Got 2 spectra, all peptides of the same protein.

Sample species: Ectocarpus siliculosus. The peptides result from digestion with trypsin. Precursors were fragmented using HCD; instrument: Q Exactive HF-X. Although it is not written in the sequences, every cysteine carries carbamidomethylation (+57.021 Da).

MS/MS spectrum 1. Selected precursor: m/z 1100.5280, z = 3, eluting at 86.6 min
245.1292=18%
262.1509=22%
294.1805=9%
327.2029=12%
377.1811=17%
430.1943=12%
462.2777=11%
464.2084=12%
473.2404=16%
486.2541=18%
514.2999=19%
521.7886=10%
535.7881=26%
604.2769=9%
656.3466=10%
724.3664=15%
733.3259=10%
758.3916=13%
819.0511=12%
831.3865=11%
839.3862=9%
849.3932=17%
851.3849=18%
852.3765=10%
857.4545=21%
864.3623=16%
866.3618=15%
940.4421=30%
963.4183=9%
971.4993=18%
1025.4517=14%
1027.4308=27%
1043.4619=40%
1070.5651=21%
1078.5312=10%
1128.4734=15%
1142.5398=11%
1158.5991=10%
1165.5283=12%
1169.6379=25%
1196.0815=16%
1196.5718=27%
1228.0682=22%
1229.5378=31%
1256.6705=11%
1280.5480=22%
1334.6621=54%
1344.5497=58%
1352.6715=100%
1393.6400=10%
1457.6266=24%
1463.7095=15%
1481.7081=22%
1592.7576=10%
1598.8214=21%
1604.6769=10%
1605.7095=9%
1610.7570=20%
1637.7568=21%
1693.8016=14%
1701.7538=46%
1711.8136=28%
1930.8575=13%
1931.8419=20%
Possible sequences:
1. ASLKNPM[+15.9949]VNVVSINDPFIDTTYMEYM[+15.9949]FK, firm
Marked peaks: [(1344.5497, "y10"), (1701.7538, "y13"), (1229.5378, "y9"), (1027.4308, "y7"), (535.7881, "b10²⁺"), (1169.6379, "b11"), (1457.6266, "y11"), (1280.5480, "y10-CH4SO"), (857.4545, "b8"), (1070.5651, "b10"), (1598.8214, "b15"), (1637.7568, "y13-CH4SO"), (514.2999, "b5"), (851.3849, "y13²⁺"), (971.4993, "b9"), (486.2541, "b9²⁺"), (473.2404, "internal DPFI"), (864.3623, "y6"), (1128.4734, "y8"), (758.3916, "b7"), (1165.5283, "y9-CH4SO"), (430.1943, "internal SIND"), (1256.6705, "b12"), (733.3259, "y5"), (1393.6400, "y23²⁺"), (656.3466, "internal PM[+15.9949]VNVV"), (604.2769, "y4"), (294.1805, "y2")]

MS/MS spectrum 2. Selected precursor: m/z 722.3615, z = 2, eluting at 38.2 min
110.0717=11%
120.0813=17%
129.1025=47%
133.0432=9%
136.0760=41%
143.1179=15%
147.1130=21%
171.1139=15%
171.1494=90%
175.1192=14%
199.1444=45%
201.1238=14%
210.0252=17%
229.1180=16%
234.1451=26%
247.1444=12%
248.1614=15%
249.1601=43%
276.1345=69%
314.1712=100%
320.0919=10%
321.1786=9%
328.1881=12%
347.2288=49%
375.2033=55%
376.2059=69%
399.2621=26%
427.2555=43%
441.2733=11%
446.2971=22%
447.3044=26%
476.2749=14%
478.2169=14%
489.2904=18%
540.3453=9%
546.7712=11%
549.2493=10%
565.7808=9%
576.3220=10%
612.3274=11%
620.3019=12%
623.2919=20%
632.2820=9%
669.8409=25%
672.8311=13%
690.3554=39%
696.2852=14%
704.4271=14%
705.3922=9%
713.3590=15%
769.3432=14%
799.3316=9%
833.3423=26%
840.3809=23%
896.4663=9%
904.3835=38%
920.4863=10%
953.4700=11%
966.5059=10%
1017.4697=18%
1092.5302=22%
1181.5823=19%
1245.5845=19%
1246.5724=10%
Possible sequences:
1. VVDLIAHM[+15.9949]AKEDS, firm
Marked peaks: [(314.1712, "b3"), (171.1494, "a2"), (199.1444, "b2"), (427.2555, "b4"), (904.3835, "y8"), (399.2621, "a4"), (833.3423, "y7"), (669.8409, "b12²⁺"), (840.3809, "y8-CH4SO"), (623.2919, "y11²⁺"), (1245.5845, "y11"), (1181.5823, "y11-CH4SO"), (1017.4697, "y9"), (713.3590, "p-H2O²⁺"), (769.3432, "y7-CH4SO"), (478.2169, "y4"), (696.2852, "y6"), (672.8311, "y12²⁺"), (328.1881, "internal VDL"), (612.3274, "b11²⁺"), (953.4700, "y9-CH4SO"), (441.2733, "internal VDLI"), (110.0717, "Imm-H"), (966.5059, "b9"), (549.2493, "y5"), (540.3453, "b5"), (565.7808, "y10²⁺")]

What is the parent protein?
glyceraldehyde-3-phosphate dehydrogenase (phosphorylating) (TPI/GAP, D7FP79).

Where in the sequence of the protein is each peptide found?
ASLKNPMVNVVSINDPFIDTTYMEYMFK (272-299), VVDLIAHMAKEDS (575-587).

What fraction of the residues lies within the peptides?
The coverage comes to 41 of 587 residues, or 7%.